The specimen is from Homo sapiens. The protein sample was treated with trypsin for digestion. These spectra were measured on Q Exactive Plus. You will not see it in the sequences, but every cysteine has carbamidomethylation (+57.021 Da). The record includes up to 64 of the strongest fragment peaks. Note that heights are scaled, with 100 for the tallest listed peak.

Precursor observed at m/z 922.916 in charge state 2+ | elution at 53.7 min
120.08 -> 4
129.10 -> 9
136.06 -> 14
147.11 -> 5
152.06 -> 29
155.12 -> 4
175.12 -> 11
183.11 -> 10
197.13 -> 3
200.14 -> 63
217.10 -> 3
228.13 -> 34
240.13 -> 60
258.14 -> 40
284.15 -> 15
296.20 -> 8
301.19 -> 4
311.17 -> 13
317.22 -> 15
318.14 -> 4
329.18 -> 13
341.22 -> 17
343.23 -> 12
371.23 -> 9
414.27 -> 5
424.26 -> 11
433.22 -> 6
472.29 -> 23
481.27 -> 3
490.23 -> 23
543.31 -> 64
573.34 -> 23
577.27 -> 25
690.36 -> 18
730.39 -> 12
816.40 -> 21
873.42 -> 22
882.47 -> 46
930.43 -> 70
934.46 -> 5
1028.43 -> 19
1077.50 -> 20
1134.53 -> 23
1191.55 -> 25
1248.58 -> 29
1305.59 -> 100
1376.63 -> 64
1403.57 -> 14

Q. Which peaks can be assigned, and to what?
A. y1 175.12, y5 433.22, y6 490.23, y7 577.27, y8 690.36, y12 1028.43, y17 1403.57, b3 258.14, b4 371.23, y10-H3PO4 816.40, y11-H3PO4 873.42, y12-H3PO4 930.43, y13-H3PO4 1077.50, y14-H3PO4 1134.53, y15-H3PO4 1191.55, y16-H3PO4 1248.58, y17-H3PO4 1305.59, y18-H3PO4 1376.63, b3-H2O 240.13, b5-H2O 424.26, b6-H2O 481.27, a4 343.23, immonium F 120.08

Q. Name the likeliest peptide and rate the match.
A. GSLLAGGGGFGGGS(ph)LSGGGGSR (confident, 99%)

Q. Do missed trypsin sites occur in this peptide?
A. No missed sites.

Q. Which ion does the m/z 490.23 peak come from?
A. The peak at m/z 490.23 is assigned to y6, which represents the last 6 residues (GGGGSR), charge 1+.

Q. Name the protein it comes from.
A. Keratin, type I cytoskeletal 15 (KRT15, P19012), residues 21 to 42.